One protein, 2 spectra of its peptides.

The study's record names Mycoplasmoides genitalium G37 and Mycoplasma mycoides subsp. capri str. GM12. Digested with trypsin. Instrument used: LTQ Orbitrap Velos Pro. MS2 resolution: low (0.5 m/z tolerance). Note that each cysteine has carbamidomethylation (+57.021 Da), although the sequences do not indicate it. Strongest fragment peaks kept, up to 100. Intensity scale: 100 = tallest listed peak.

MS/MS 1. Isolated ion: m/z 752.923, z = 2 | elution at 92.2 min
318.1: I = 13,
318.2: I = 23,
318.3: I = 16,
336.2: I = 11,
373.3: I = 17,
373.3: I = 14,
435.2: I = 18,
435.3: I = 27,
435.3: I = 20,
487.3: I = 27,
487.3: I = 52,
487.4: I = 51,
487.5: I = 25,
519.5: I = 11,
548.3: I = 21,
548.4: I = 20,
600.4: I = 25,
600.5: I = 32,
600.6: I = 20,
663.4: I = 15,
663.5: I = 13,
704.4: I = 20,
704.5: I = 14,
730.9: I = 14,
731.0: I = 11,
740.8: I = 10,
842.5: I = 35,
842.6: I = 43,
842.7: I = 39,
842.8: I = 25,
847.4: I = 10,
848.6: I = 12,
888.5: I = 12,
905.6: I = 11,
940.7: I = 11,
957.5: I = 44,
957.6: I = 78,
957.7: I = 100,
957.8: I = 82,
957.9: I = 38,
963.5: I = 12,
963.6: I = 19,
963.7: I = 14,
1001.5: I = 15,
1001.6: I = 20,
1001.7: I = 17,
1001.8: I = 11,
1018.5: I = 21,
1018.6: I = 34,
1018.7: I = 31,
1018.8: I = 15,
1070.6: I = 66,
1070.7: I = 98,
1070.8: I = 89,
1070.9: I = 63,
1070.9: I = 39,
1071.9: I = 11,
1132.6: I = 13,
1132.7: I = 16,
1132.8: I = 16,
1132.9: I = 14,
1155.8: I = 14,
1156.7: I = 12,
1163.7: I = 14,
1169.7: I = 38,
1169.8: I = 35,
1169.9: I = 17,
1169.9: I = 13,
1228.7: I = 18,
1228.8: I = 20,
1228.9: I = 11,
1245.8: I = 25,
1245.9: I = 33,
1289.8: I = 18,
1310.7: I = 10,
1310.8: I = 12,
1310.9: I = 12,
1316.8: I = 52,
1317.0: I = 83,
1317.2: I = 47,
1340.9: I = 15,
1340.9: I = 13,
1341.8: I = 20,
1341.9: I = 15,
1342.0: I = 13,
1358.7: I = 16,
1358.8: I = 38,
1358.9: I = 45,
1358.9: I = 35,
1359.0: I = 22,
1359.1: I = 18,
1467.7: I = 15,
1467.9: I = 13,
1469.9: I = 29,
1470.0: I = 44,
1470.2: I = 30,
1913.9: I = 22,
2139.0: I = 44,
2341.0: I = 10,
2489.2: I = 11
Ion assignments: 318.2 b(3)-H2O, 336.2 b(3), 373.3 y(3), 435.3 b(4), 487.3 y(4), 548.3 b(5), 600.5 y(5), 663.4 b(6), 842.6 y(7), 888.5 b(8)-NH3, 905.6 b(8), 940.7 y(8)-NH3, 957.7 y(8), 1001.6 b(9)-NH3, 1018.6 b(9), 1070.7 y(9), 1132.7 b(10), 1169.7 y(10), 1228.8 b(11)-NH3, 1245.9 b(11), 1317.0 y(11), 1340.9 b(12)-H2O, 1341.8 b(12)-NH3, 1358.9 b(12)
Peptide candidates:
1. STFVLDNQLNLLK | 99%

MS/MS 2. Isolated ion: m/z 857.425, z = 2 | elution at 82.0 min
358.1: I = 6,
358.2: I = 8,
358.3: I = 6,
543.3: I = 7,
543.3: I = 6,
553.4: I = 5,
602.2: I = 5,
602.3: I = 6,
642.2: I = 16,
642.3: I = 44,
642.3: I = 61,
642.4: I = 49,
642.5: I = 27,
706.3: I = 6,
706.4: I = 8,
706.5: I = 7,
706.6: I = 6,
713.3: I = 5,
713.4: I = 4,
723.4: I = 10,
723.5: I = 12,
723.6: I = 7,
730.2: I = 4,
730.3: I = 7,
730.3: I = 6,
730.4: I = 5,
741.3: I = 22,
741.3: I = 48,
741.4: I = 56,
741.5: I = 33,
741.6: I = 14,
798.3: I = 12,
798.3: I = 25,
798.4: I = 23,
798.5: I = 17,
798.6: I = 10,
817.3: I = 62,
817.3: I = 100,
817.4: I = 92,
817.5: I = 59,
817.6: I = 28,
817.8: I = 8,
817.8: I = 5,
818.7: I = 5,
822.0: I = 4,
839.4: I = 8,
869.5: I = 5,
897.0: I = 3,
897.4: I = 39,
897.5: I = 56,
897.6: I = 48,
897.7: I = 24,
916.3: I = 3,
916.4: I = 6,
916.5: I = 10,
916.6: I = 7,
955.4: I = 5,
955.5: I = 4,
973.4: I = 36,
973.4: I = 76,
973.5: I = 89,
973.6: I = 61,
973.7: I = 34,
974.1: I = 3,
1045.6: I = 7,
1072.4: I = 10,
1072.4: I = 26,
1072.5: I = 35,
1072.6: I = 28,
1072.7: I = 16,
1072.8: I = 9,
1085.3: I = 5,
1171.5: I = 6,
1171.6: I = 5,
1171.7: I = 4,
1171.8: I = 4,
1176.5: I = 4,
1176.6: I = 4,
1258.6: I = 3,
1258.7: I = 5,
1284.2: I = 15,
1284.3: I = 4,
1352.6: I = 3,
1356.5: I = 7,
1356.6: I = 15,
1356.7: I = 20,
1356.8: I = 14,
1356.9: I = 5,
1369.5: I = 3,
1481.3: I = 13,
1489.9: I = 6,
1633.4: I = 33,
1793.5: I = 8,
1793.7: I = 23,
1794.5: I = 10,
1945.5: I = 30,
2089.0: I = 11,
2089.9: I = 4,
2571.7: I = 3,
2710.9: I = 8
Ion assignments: 358.2 y(3), 543.3 b(5), 602.3 y(5), 642.3 b(6), 723.5 b(7)-H2O, 730.3 y(6), 741.4 b(7), 798.3 b(8), 817.3 y(7), 869.5 a(9), 897.5 b(9), 916.5 y(8), 955.4 y(9)-H2O, 973.5 y(9), 1072.5 y(10), 1171.5 y(11), 1356.7 b(13), 1489.9 y(14)
Peptide candidates:
1. [-17.0265]-QLGFNVVGVSQDEPNK | 99%

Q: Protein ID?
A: thioredoxin-dependent peroxiredoxin (TS59_0054, A0AAE2EJN1, Mycoplasma mycoides).

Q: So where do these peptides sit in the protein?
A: QLGFNVVGVSQDEPNK (54-69), STFVLDNQLNLLK (115-127).

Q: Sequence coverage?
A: Of the 149 residues in the protein, the peptides cover 29, or 19%.